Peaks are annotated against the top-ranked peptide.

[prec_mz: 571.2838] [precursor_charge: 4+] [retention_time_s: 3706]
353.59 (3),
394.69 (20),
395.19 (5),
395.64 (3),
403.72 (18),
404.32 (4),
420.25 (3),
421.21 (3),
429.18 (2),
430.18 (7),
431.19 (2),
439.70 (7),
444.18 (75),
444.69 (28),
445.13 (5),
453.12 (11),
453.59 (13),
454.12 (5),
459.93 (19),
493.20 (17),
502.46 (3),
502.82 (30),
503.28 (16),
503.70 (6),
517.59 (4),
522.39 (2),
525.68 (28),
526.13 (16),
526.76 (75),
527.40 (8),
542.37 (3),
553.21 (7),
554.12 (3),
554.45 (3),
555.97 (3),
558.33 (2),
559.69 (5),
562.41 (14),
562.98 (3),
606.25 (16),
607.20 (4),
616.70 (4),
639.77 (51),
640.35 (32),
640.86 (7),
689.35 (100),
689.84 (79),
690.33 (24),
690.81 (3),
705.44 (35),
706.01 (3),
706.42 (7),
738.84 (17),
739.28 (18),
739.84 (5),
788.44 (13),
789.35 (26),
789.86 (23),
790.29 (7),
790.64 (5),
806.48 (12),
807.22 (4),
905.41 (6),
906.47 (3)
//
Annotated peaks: 689.35 is y11^2, 526.76 is y13^3, 639.77 is y10^2, 705.44 is b4, 525.68 is y8^2, 789.35 is y13^2, 739.28 is y12^2, 493.20 is y12^3, 606.25 is b3, 788.44 is b5-18, 806.48 is b5, 905.41 is b6, 607.20 is b3+i, 906.47 is b6+i, 420.25 is b1
Interpretation: [TMTpro]-DEGVTVVEVGDWEHHNR, confident, 99%
Monoisotopic mass: 2281.1048 Da
Cleavages seen: 7 of 16
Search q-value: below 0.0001
Residues the ladder does not order: E2-G3, E8-V9, G10-R17

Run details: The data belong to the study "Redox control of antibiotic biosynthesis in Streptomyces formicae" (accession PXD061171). Organism of origin: Streptomyces formicae. Conditions of this sample: material: whole-cell biomass; medium: SFM agar; time: 5 days growth. The sample was digested using trypsin. Tandem mass spectra were obtained on Orbitrap Eclipse by means of CID fragmentation. Fragment masses are of low resolution, good to about 0.5 m/z.